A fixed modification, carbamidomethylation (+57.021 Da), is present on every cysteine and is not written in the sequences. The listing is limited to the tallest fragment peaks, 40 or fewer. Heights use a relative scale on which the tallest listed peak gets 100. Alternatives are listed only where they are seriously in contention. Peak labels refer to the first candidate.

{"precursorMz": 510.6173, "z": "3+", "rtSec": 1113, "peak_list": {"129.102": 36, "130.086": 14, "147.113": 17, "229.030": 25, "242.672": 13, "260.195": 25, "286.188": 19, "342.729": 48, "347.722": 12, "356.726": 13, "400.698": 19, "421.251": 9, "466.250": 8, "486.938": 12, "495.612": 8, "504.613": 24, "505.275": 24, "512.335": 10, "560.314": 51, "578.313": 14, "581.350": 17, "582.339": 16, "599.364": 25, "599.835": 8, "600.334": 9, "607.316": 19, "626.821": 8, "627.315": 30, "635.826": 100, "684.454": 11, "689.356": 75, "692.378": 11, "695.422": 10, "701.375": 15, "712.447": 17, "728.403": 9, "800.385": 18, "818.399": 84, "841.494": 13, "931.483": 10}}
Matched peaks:
y5+ 560.31
y6+ +E 689.36
y7+ +E 818.40
y8+ +I 931.48
y8++ 466.25
y12++ 701.38
b4+ 512.34
b5+ +S 599.36
b6+ +I 712.45
b6++ 356.73
b7+ +E 841.49
b7++ 421.25
y7-H2O+ 800.39
y7-H2O++ 400.70
y12-H2O++ 692.38
b5-H2O+ 581.35
b5-NH3+ 582.34
b6-NH3+ 695.42
b6-H2O++ 347.72
b9-H2O++ 505.28
a6+ 684.45
precursor-H2O+++ 504.61
Candidate: KRQVSIEEGERKA - 99%
Modified residues: none; Chemical formula: C63H112N22O22; Precursor mass error: -1.4 ppm; Share of listed intensity explained: 54%; Bonds covered: 6 of 12; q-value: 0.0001

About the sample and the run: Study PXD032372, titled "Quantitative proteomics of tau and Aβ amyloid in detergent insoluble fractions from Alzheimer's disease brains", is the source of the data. This sample is of Homo sapiens origin. Recorded for this sample: material: frontal cortex; clinical group: Alzheimer's disease. Digestion protease: Lys-N. Instrument = Orbitrap Eclipse; fragmentation = HCD.